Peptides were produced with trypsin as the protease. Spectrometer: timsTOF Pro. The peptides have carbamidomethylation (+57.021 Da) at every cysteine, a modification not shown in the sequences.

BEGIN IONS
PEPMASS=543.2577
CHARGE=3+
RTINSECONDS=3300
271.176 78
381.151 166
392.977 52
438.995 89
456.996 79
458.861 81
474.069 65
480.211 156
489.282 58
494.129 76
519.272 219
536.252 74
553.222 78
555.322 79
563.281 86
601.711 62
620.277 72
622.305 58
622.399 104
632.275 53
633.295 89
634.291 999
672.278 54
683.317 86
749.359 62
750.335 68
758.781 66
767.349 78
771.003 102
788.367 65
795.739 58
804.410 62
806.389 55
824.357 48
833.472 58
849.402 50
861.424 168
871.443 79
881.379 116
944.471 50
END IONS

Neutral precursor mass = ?
First m/z − 1.00728, then × 3: 1626.751 Da.

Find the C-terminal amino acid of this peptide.
R = arginine.

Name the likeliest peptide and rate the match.
DQHVWTGGLDACLR
Estimated confidence: near certain

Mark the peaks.
y2-NH3+ = 271.176, b3+ = 381.151, b4+ = 480.211, y4+ = 519.272, y5+ = 634.291, b6-NH3+ = 750.335, b6+ = 767.349, y7+ = 804.410, b7+ = 824.357, y8+ = 861.424, b8+ = 881.379, y9-H2O+ = 944.471

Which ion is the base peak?
The peak at m/z 634.291 is the ion y5+, which here means the last 5 residues (DACLR), charge 1+.

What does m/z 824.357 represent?
m/z 824.357 corresponds to b7+, i.e. the first 7 residues (DQHVWTG), charge 1+.